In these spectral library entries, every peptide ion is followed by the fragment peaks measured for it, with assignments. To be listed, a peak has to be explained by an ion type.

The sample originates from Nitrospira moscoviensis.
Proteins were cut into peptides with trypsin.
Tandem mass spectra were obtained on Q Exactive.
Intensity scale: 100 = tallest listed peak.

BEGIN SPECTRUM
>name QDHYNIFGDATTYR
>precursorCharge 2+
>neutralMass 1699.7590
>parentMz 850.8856
mz|rel_int|ion
1320.614|49.4|y11
1157.562|97.1|y10
1140.521|27.6|y10-NH3
1043.511|37.0|y9
930.422|100.0|y8
841.876|27.1|prec-H2O²⁺
783.359|29.1|y7
754.317|33.5|b6-NH3
641.228|50.8|b5-NH3
640.246|30.3|b5-H2O
611.314|93.2|y5
381.149|38.8|b3
364.125|66.6|b3-NH3
363.139|53.2|b3-H2O
301.125|23.8|internal HY
273.133|34.8|internal HY-CO
175.118|50.8|y1
158.091|21.3|y1-NH3
END SPECTRUM
Assignment confidence: firm, 99%